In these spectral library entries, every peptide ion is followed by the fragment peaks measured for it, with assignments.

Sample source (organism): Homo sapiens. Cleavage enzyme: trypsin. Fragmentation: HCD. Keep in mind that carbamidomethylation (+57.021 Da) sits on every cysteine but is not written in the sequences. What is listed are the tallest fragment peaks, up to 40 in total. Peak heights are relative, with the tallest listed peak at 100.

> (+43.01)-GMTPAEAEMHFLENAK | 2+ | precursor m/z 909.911
129.102 <23> = y(1)-H2O
130.086 <14> = y(1)-NH3
141.102 <23> = internal PA-CO
147.113 <26> = y(1)
169.097 <36> = internal PA
189.069 <17>
204.080 <37> = a(2)
218.150 <19> = y(2)
232.075 <100> = b(2)
270.145 <17> = internal TPA
287.117 <31>
298.140 <65> = internal PAE
305.128 <21> = a(3)
315.112 <23> = b(3)-H2O
332.193 <29> = y(3)
333.122 <38> = b(3)
369.177 <31> = internal PAEA
414.272 <14>
461.235 <24> = y(4)
498.219 <28> = internal PAEAE
574.320 <30> = y(5)
616.256 <16>
695.325 <20> = y(12)++
721.388 <45> = y(6)
738.324 <18>
743.853 <53> = y(13)++
766.318 <36>
858.447 <48> = y(7)
913.388 <38>
989.487 <41> = y(8)
1026.470 <22>
1118.529 <23> = y(9)
1155.516 <28>
1189.568 <38> = y(10)
1269.555 <17>
1318.612 <28> = y(11)
1340.589 <15>
1389.645 <26> = y(12)
1469.684 <13> = y(13)-NH3
1486.700 <98> = y(13)
Confidence: 99%

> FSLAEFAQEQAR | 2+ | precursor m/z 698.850
110.072 <9>
120.081 <41> = Imm-F
157.134 <6> = internal LA-CO
173.129 <6> = internal SL-CO
175.119 <13> = y(1)
185.129 <11> = internal LA
201.087 <8> = internal AE
201.124 <9> = internal SL
207.113 <16> = a(2)
217.098 <12> = b(2)-H2O
235.108 <22> = b(2)
240.098 <4>
246.156 <8> = y(2)
272.161 <9> = internal SLA
314.171 <6> = internal LAE
330.181 <44> = b(3)-H2O
348.156 <7> = internal AEF
348.192 <16> = b(3)
374.216 <14> = y(3)
383.193 <9>
391.234 <6> = a(4)
401.204 <6> = internal SLAE
401.219 <4> = b(4)-H2O
417.178 <4>
419.229 <11> = b(4)
458.272 <8>
503.258 <20> = y(4)
520.277 <5> = a(5)
530.262 <11> = b(5)-H2O
548.272 <7> = b(5)
631.317 <37> = y(5)
702.354 <73> = y(6)
832.395 <5> = y(7)-NH3
849.423 <100> = y(7)
960.456 <6> = y(8)-H2O
961.447 <4> = y(8)-NH3
978.466 <93> = y(8)
1049.503 <83> = y(9)
1162.586 <18> = y(10)
1249.618 <8> = y(11)
Confidence: 99%

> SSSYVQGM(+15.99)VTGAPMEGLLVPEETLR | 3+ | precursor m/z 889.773
101.072 <3> = Imm-Q
102.056 <3> = Imm-E
120.081 <8>
136.076 <4> = Imm-Y
175.119 <5> = y(1)
183.150 <6>
229.101 <4> = internal PM
244.093 <3> = b(3)-H2O
304.298 <3>
343.209 <3>
358.144 <10> = internal PME
372.698 <9> = y(6)++
407.157 <3> = b(4)-H2O
415.165 <12> = internal PMEG
421.257 <3>
425.167 <3> = b(4)
500.255 <4>
524.236 <6> = b(5)
528.250 <4> = internal PMEGL
641.332 <3> = internal PMEGLL
644.274 <3>
652.295 <4> = b(6)
742.399 <4> = y(13)++
744.390 <100> = y(6)
751.354 <22>
799.848 <4>
843.459 <37> = y(7)
955.421 <4> = b(9)
956.544 <26> = y(8)
968.041 <7>
974.040 <3>
1056.471 <4> = b(10)
1069.629 <3> = y(9)
1126.649 <9> = y(10)
1153.605 <3>
1166.515 <6> = b(12)-H2O
1184.526 <15> = b(12)
1255.688 <3> = y(11)
1483.785 <4> = y(13)
1598.682 <5> = b(16)
Confidence: 99%